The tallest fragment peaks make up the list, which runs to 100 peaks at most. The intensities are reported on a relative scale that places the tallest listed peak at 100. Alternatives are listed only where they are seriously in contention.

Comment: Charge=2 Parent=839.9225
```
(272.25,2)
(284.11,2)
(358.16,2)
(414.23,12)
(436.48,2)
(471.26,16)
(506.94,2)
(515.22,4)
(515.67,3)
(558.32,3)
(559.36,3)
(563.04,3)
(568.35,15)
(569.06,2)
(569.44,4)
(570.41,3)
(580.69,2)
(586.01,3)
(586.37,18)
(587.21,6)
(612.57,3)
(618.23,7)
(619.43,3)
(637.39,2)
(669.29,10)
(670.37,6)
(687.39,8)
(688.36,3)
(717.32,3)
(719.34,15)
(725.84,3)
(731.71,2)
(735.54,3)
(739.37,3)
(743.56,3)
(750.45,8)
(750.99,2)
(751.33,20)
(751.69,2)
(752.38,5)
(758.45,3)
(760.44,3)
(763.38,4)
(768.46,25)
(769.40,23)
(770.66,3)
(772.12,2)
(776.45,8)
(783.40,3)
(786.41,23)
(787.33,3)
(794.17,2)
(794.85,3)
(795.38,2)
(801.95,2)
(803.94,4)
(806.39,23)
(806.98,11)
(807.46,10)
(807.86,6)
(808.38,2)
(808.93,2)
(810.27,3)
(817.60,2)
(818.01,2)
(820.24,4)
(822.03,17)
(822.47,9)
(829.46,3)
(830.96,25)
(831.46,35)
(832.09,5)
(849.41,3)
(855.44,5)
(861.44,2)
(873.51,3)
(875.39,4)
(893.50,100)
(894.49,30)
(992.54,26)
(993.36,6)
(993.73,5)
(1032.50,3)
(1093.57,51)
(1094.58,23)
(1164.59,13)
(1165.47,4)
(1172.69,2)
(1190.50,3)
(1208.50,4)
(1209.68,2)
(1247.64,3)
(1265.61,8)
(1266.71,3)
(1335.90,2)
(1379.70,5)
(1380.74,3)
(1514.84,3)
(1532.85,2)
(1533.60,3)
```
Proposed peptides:
* LWNTATVSSTM[+15.9949]GPGIK (prob. 99%)
Modified residues: oxidation on M11
Molecular formula: C73H119N19O24S
Precursor error: -5.5 ppm
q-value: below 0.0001
Taxon: Prymnesium parvum
Neutral mass: 1677.830 Da
Stretches of unproven order: N3-T4, G12-I15
What each peak is:
272.25: a2
414.23: b3 or y4
471.26: y5
515.22: b4
558.32: a5
568.35: b5-H2O
586.37: b5
587.21: b5 iso1
618.23: y6
669.29: b6-H2O
687.39: b6
688.36: b6 iso1
719.34: y7
758.45: a7
768.46: b7-H2O
783.40: y15++
786.41: b7
787.33: b7 iso1
806.39: y8
830.96: p-H2O++
855.44: b8-H2O
873.51: b8
875.39: y9-H2O
893.50: y9
894.49: y9 iso1
992.54: y10
993.36: y10 iso1
1093.57: y11
1094.58: y11 iso1
1164.59: y12
1165.47: y12 iso1
1190.50: b11-H2O
1208.50: b11
1209.68: b11 iso1
1265.61: y13 or b12
1379.70: y14
1380.74: y14 iso1
1532.85: b15

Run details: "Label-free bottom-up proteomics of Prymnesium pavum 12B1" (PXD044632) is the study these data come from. The sample material stems from Prymnesium parvum. Recorded for this sample: strain: 12B1; material: lyophilized cell pellet; extract: tryptic peptides (urea/SDS lysate). Proteins were digested with trypsin. MS2 spectra: CID, acquired on Orbitrap Fusion. Low-resolution MS/MS; allow 0.5 m/z on fragment masses.